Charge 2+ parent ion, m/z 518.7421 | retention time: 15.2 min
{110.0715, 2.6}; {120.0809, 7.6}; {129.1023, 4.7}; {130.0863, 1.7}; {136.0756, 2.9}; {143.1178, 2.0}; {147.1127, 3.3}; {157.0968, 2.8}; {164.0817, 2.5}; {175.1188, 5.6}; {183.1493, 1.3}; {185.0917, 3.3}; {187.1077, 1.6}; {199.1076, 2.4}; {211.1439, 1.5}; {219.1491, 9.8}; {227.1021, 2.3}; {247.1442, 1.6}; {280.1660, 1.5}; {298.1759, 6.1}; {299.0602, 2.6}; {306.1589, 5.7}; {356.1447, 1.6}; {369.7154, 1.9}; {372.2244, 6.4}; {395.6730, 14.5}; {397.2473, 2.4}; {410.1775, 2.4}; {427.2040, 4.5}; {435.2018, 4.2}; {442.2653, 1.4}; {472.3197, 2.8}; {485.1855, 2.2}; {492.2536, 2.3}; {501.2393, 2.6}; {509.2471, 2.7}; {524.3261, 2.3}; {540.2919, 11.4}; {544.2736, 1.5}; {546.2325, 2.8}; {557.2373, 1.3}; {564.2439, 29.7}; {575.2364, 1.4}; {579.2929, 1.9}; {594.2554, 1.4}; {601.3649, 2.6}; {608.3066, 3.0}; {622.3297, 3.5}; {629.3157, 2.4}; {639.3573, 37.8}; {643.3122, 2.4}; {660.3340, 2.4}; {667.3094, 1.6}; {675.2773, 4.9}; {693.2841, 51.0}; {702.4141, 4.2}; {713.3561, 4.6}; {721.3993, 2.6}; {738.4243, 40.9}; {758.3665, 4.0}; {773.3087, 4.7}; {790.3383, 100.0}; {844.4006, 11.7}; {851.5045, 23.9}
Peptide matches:
  FVPEEEMR (99%)
PTMs: none
Calculated monoisotopic mass: 1035.4695 Da
Precursor mass error: +0.1 ppm
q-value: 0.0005
Neutral mass: 1035.470 Da
Residues the ladder does not order: F1-V2
Fragment matches: {"120.0809": "immonium F", "175.1188": "y(1)", "199.1076": "internal PE-CO", "219.1491": "a(2)", "227.1021": "internal PE", "247.1442": "b(2)", "306.1589": "y(2)", "356.1447": "internal PEE", "395.6730": "y(6)^2", "435.2018": "y(3)", "485.1855": "internal PEEE", "546.2325": "y(4)-H2O", "564.2439": "y(4)", "675.2773": "y(5)-H2O", "693.2841": "y(5)", "773.3087": "y(6)-NH3", "790.3383": "y(6)"}

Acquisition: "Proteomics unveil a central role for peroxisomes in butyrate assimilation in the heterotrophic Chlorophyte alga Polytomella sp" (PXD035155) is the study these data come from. Biological source: Polytomella sp. SAG 198.80. The study asks which metabolic pathways let the non-photosynthetic green alga Polytomella sp. assimilate butyrate, a volatile fatty acid found in dark fermentation effluents. Cells were grown on acetate or butyrate at 1 gC/L, sampled in exponential phase and compared by label-free quantitative proteomics, with three biological replicates per carbon source. Experimental condition: strain: SAG 198.80; material: cells; medium: HAP medium with acetate (1 gC/L); time: exponential growth phase. The proteins had been digested by trypsin. Instrument of acquisition: Q Exactive HF.